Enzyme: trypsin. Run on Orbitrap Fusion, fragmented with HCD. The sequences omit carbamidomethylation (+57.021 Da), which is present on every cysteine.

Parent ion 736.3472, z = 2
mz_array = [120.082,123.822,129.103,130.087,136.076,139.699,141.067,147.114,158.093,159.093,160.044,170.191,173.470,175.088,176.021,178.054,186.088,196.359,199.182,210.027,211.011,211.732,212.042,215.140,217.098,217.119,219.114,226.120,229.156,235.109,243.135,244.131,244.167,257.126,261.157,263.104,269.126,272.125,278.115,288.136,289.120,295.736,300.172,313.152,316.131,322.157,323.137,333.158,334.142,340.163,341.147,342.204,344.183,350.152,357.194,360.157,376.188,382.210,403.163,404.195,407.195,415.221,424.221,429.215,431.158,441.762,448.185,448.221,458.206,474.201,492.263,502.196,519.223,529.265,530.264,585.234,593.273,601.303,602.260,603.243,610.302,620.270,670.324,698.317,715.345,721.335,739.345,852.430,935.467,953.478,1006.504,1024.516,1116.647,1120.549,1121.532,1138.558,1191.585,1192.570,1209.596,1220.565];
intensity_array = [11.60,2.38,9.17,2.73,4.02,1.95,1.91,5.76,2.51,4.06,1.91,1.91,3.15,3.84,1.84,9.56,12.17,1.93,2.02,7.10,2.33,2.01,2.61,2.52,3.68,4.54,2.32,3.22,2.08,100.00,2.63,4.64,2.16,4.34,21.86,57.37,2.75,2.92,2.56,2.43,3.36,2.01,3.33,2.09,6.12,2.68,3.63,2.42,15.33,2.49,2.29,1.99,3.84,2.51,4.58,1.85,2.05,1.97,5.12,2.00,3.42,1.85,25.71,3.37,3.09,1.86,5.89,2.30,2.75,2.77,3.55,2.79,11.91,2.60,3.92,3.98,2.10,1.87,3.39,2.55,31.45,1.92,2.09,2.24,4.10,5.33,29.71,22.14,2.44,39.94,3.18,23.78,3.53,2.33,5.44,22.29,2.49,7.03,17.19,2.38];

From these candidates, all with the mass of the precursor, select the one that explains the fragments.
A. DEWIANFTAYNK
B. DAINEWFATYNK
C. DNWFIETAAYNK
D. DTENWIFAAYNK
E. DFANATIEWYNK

DFANATIEWYNK, listed as E.

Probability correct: 0.99
Annotated peaks:
120.082,immonium F
129.103,y(1)-H2O
130.087,y(1)-NH3
136.076,immonium Y
147.114,y(1)
158.093,AN-CO internal
159.093,immonium W
186.088,AN internal
215.140,TI internal
219.114,FA internal
235.109,a(2)
243.135,IE internal
244.131,y(2)-NH3
257.126,ANA internal
261.157,y(2)
263.104,b(2)
278.115,YN internal
316.131,b(3)-H2O
322.157,WY-CO internal
333.158,FAN internal
334.142,b(3)
344.183,TIE internal
350.152,WY internal
404.195,FANA internal
407.195,y(3)-NH3
415.221,ATIE internal
424.221,y(3)
429.215,IEW internal
431.158,b(4)-NH3
448.185,b(4)
502.196,b(5)-NH3
519.223,b(5)
530.264,TIEW internal
593.273,y(4)-NH3
602.260,b(6)-H2O
603.243,b(6)-NH3
610.302,y(4)
620.270,b(6)
670.324,y(11)-NH3++
715.345,b(7)-H2O
721.335,y(5)-H2O
739.345,y(5)
852.430,y(6)
935.467,y(7)-H2O
953.478,y(7)
1006.504,y(8)-H2O
1024.516,y(8)
1120.549,y(9)-H2O
1121.532,y(9)-NH3
1138.558,y(9)
1191.585,y(10)-H2O
1192.570,y(10)-NH3
1209.596,y(10)